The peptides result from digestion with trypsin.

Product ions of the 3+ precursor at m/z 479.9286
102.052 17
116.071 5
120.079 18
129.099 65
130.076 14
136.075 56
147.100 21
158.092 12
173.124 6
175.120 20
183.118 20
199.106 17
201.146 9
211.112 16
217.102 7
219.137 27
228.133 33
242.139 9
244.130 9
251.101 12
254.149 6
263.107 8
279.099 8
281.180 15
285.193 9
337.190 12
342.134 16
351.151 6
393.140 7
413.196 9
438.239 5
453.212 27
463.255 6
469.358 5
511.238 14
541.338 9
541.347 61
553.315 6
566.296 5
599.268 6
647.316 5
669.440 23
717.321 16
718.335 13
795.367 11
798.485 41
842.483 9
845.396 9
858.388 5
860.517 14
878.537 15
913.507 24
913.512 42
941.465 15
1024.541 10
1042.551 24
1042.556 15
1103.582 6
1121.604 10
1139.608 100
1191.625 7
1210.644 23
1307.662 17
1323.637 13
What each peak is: 175.12 is y1; 541.35 is y5; 669.44 is y6; 798.49 is y7; 913.51 is y8; 1042.55 is y9; 1139.61 is y10; 1210.64 is y11; 228.13 is b2; 158.09 is y1-NH3; 1024.54 is y9-H2O; 1121.60 is y10-H2O; 1307.66 is y12-NH3; 599.27 is internal-PEN[Deamidated]EK
Top hit: LNAPEN[Deamidated]EKPAVVR
Reliability: secure, 99%
Mods: deamidation on N6; Elemental formula: C62H104N18O21; Error: +1.1 ppm; Matched intensity: 38%; Cleavages seen: 8 of 12; Observed mass: 1436.764 Da; Order not shown by the fragments: L1-N2, P9-V12